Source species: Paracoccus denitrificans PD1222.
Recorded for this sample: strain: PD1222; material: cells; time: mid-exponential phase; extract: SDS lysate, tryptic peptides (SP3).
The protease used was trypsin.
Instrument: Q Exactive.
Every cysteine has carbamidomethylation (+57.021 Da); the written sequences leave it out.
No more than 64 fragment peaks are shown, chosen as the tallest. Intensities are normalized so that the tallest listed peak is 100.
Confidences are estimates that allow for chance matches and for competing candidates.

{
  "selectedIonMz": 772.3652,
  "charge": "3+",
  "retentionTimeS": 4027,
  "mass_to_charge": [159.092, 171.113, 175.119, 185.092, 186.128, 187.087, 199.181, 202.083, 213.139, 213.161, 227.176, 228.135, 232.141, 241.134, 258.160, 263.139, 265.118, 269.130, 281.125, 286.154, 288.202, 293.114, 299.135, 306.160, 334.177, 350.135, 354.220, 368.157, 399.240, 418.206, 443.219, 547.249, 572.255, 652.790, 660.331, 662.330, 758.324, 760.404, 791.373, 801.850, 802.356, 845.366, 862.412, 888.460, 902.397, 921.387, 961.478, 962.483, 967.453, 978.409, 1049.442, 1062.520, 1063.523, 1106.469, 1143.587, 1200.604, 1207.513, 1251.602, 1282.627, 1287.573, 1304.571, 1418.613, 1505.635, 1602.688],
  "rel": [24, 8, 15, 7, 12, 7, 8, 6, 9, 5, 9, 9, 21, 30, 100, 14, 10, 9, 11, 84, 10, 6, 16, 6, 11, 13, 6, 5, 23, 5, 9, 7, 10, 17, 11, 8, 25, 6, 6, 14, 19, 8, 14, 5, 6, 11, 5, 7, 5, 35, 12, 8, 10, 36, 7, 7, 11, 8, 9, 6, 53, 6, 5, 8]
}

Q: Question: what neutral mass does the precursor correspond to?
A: Mass (neutral) 2314.074 Da, computed as (m/z − 1.00728) × 3.

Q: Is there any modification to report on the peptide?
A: No, there is none to report.

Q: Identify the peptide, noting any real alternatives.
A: WVILNSPSNPTGAGYGEEHMR (secure)

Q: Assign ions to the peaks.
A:
- a2, 258.160
- b2, 286.154
- y12, 1304.571
- y10, 1106.469
- y8, 978.409
- y6, 758.324
- imm W, 159.092
- b3, 399.240
- y15^2 M+1, 802.356
- y12^2, 652.790
- internal NSP, 299.135
- y1, 175.119
- y15^2, 801.850
- y9, 1049.442
- y11, 1207.513
- internal NSP-H2O, 281.125
- y7, 921.387
- y4, 572.255
- y3, 443.219
- internal IL, 227.176
- internal LN, 228.135
- internal IL-CO, 199.181
- y15, 1602.688
- y16^2, 845.366
- internal PTGAGY, 547.249
- internal SP, 185.092
- y2, 306.160
- y13, 1418.613
- internal NS, 202.083
- y17^2, 902.397
- y14, 1505.635
- internal VI, 213.161
Looks chimeric with: YEGMTVAEMQDLR (2+, m/z 771.85): y2 288.202, b2 293.114, b3 350.135, y5 662.330, y6 791.373, y7 862.412, y8 961.478, y9 1062.520